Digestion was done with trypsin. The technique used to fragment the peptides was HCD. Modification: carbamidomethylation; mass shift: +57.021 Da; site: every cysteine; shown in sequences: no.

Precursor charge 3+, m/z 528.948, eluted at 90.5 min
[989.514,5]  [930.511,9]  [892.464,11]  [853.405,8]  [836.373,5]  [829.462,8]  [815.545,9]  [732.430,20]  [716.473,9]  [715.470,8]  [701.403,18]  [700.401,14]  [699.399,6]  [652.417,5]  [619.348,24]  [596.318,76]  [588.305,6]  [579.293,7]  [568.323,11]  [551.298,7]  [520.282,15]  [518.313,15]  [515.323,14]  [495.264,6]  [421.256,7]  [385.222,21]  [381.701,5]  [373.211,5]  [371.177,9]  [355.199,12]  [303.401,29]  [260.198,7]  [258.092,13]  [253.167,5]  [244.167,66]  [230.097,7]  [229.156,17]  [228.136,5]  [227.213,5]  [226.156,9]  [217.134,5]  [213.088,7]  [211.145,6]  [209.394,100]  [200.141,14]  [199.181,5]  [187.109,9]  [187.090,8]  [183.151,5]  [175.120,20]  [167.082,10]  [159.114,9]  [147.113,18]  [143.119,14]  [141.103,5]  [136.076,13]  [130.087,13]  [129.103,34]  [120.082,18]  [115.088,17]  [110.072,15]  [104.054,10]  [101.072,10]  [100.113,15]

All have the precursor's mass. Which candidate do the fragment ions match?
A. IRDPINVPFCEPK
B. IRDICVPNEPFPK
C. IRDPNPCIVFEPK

Option C. b and y ions matched: 6 for A, 3 for B and 13 for C.

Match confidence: 99%
Labelled peaks: 120.082 = immonium F; 129.103 = y1-H2O; 130.087 = y1-NH3; 147.113 = y1; 187.109 = y3²⁺; 226.156 = y2-H2O; 244.167 = y2; 253.167 = b2-NH3; 355.199 = y3-H2O; 371.177 = internal PCI; 373.211 = y3; 385.222 = b3; 495.264 = y8²⁺; 520.282 = y4; 568.323 = a5; 579.293 = b5-NH3; 596.318 = b5; 619.348 = y5; 732.430 = y6; 836.373 = b7-NH3; 853.405 = b7; 892.464 = y7; 989.514 = y8